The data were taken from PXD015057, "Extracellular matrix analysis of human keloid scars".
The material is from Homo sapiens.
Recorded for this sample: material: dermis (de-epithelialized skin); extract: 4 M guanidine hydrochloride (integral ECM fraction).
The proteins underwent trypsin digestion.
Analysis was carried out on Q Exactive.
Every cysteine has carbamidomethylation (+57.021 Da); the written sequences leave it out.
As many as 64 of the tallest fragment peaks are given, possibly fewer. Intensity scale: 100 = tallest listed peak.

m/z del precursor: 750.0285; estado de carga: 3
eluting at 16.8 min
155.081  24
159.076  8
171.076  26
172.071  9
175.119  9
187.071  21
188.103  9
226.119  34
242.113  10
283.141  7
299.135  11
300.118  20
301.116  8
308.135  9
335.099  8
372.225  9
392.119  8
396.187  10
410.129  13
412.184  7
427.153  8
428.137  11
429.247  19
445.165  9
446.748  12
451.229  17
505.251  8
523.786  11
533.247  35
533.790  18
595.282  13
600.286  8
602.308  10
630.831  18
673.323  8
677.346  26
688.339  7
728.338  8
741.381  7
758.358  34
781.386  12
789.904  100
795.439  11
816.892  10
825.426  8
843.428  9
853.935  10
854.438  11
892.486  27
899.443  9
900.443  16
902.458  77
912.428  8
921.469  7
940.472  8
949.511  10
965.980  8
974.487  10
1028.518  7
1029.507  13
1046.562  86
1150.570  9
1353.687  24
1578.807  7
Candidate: GENGSPGAPGAP[+15.9949]GHPGPP[+15.9949]GPVGPAGK 70%
Observed mass: 2247.064 Da
Annotated peaks: 372.225 = y4, 429.247 = y5, 795.439 = y9, 892.486 = y10, 446.748 = y10 2+, 949.511 = y11, 1046.562 = y12, 523.786 = y12 2+, 1353.687 = y15, 677.346 = y15 2+, 741.381 = y17 2+, 1578.807 = y18, 789.904 = y18 2+, 825.426 = y19 2+, 853.935 = y20 2+, 902.458 = y21 2+, 974.487 = y23 2+, 187.071 = b2, 301.116 = b3, 445.165 = b5, 781.386 = y18-NH3 2+, 965.980 = y23-NH3 2+, 427.153 = b5-H2O, 428.137 = b5-NH3, 159.076 = a2, 155.081 = int PG, 171.076 = int P[+15.9949]G, 172.071 = int NG, 226.119 = int PGA, 242.113 = int GSP, 283.141 = int GAPG, 299.135 = int GSPG, 308.135 = int P[+15.9949]GH, 396.187 = int PGAP[+15.9949]G, 451.229 = int PGAPGA, 533.247 = int PGAP[+15.9949]GH, 854.438 = y20 2+ isotope